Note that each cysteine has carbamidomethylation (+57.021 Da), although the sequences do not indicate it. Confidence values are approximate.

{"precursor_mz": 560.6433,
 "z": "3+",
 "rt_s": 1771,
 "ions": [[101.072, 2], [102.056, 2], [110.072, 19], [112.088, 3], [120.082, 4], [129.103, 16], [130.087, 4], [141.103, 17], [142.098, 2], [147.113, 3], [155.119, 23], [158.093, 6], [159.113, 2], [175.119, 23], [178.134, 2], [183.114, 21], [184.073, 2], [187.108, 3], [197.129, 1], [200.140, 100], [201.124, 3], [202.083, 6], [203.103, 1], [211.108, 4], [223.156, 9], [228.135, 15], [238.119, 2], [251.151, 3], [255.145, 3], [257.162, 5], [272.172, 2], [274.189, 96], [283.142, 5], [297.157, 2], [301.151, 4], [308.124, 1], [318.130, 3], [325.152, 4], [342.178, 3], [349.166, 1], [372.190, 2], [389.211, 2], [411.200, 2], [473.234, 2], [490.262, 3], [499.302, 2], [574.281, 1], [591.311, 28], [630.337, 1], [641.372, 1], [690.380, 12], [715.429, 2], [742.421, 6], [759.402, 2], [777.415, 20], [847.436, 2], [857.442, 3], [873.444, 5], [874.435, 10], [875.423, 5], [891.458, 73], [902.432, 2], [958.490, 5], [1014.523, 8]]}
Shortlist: {"HITELKTDTQLQPR": "probable, 90%"}
Mods: none
Molecular formula: C72H122N22O24
Calculated mass: 1678.9002 Da
Error: +4.7 ppm
Intensity explained: 15%
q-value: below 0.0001
Observed mass: 1678.908 Da
Stretches of unproven order: H1-I2, T3-K6, L11-Q12
Peak annotations: 175.119 y1; 110.072 imm H; 223.156 a2; 742.421 y6; 158.093 y1-NH3; 257.162 y4²⁺; 958.490 y8; 251.151 b2; 255.145 y2-NH3; 857.442 y7; 112.088 imm R-NH3; 101.072 imm Q; 102.056 imm E; 272.172 y2; 641.372 y5

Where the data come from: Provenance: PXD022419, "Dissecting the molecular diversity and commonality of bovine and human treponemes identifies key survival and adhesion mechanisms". Enzyme: trypsin. Spectra were acquired on Q Exactive.